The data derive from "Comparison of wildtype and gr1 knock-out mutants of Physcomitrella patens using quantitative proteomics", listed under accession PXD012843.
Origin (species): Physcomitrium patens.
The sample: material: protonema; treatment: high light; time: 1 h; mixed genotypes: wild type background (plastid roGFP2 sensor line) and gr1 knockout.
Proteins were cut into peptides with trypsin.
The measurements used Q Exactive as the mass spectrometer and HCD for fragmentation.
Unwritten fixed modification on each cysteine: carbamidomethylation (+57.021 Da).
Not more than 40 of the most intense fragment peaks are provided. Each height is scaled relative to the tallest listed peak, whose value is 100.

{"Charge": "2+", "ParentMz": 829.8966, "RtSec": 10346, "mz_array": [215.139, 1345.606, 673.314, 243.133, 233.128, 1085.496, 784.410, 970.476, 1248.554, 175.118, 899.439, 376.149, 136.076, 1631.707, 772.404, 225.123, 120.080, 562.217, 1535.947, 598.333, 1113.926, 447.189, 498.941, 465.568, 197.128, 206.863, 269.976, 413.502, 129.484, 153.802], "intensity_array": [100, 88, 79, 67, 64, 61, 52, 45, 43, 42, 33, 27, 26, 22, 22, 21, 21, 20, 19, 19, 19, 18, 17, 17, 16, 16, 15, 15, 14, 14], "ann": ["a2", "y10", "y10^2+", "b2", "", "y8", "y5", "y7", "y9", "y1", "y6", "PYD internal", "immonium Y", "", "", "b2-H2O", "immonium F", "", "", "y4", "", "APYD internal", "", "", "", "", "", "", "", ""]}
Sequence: ELAPYDADWFYIR (0.99)
Calculated mass: 1657.7777 Da | Mass error: +0.6 ppm | Intensity explained: 72% | Backbone bonds with an ion: 9 of 12 | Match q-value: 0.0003 | Protein: 40S ribosomal protein S19 (LOC112294075, A9SNK0) | Residues: 43-55 | Species: Physcomitrium patens | Neutral mass: 1657.779 Da